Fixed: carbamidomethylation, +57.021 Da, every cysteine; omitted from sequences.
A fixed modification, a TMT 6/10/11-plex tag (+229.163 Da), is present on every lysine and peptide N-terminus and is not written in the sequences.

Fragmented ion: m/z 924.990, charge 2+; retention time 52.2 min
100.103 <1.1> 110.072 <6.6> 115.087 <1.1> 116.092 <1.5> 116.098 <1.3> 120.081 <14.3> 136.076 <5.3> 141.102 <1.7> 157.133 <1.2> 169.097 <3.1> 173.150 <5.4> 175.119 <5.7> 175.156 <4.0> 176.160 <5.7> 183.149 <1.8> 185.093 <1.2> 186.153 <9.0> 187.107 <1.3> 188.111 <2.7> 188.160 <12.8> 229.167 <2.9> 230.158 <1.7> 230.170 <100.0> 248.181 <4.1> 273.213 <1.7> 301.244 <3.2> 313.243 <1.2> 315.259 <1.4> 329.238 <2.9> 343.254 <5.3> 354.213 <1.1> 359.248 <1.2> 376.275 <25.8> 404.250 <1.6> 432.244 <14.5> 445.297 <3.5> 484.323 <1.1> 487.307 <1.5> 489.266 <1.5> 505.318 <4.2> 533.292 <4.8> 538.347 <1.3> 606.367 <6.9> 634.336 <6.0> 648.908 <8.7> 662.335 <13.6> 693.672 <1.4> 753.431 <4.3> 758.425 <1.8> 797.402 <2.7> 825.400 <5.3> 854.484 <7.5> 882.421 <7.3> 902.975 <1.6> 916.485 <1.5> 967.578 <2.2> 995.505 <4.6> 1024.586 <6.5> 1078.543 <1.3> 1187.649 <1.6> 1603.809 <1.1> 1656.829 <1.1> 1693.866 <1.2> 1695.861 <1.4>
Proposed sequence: W[Oxidation]TEYGLTFTEK - 90%
Chemical formula: C81[13C]8H131N15[15N]2O25 | Intensity explained: 67% | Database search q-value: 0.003 | Source protein: Non-selective voltage-gated ion channel VDAC1 (Vdac1, Q60932) | Organism: Mus musculus | Residues whose order the peaks leave open: none
Ion assignments: 376.275 (y1), 505.318 (y2), 606.367 (y3), 753.431 (y4), 854.484 (y5), 1024.586 (y7), 1187.649 (y8), 432.244 (b1), 533.292 (b2), 662.335 (b3), 825.400 (b4), 882.421 (b5), 995.505 (b6), 359.248 (y1-NH3), 487.307 (y2-H2O), 1078.543 (b7-H2O), 404.250 (a1), 634.336 (a3), 797.402 (a4), 916.485 (prec-NH3++), 120.081 (Imm-F), 136.076 (Imm-Y), 230.170 (intact tag)

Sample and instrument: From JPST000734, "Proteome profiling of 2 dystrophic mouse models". Origin (species): Mus musculus. Sample conditions: strain: C57BL/6 background; material: tibialis anterior muscle; health: mixed: healthy and Duchenne muscular dystrophy models; multiplexed genotypes: wild type, mdx, mdx52 (3 mice each); fraction: IEF fraction 52. Protein digestion was performed with trypsin. Instrument = Q Exactive; fragmentation = HCD.